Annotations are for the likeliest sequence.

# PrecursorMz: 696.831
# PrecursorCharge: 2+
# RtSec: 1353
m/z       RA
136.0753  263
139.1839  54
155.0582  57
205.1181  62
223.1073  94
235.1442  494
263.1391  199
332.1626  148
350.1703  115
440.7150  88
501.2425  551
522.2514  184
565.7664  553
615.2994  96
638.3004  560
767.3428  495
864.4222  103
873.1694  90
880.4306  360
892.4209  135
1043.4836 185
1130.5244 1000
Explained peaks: imm Y = 136.0753 | a2 = 235.1442 | b2 = 263.1391 | b3-H2O = 332.1626 | b3 = 350.1703 | y7 2+ = 440.7150 | y4 = 501.2425 | y8 2+ = 522.2514 | y9 2+ = 565.7664 | y10 2+ = 615.2994 | y5 = 638.3004 | y6 = 767.3428 | a7 = 864.4222 | y7 = 880.4306 | b7 = 892.4209 | y8 = 1043.4836 | y9 = 1130.5244
Leading candidate: YVSYLQ[Deamidated]HPNDR
Confidence in the match: very strong, 99%
Modifications: deamidation on Q6; Molecular formula: C62H89N17O20; Monoisotopic mass: 1391.6470 Da; Share of listed intensity explained: 94%; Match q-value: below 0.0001; Protein: Menaquinol-cytochrome c reductase cytochrome c subunit (qcrC, A0A0D8FWD7); Position in protein: 241-251

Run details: Derived from Ferrimicrobium acidiphilum DSM 19497. Sample details: strain: DSM 19497; material: cells. Protein digestion was performed with trypsin. Fragment spectra were generated by HCD and measured on Orbitrap Fusion.